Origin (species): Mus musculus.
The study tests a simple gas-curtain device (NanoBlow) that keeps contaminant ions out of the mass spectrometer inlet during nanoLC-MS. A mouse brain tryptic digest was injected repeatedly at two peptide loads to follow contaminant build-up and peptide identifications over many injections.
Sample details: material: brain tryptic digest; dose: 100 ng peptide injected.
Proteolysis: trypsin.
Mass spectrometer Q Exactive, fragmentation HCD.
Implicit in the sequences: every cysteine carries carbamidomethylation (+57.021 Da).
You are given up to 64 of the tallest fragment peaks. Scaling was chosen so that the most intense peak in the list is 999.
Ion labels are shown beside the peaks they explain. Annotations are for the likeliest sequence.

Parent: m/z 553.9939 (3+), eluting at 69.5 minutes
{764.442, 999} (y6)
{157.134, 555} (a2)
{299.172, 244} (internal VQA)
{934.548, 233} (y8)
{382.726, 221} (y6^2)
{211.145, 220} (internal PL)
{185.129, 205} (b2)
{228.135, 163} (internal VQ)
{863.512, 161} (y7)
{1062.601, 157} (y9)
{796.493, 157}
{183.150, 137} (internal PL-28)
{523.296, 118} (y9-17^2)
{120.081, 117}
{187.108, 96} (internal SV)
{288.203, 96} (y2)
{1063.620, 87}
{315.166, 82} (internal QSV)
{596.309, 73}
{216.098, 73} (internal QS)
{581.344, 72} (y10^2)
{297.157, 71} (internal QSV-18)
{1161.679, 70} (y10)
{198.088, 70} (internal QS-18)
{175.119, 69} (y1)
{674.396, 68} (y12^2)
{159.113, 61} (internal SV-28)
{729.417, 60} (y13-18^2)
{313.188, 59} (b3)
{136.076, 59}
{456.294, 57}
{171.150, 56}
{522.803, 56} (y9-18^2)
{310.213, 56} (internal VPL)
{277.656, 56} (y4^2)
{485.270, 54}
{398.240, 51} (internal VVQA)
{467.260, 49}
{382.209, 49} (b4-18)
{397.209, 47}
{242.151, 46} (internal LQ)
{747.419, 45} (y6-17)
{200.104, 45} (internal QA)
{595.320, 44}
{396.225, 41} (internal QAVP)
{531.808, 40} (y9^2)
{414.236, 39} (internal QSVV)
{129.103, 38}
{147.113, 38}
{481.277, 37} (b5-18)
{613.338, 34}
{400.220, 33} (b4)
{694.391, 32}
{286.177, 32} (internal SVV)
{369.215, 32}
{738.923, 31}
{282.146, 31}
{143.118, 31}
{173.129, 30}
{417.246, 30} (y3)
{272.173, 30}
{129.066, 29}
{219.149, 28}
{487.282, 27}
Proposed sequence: ALQSVVQAVPLHELR
Confidence: 0.99
Molecular formula: C74H126N22O21
Cleavages seen: 12 of 14
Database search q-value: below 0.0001
Neutral mass: 1658.960 Da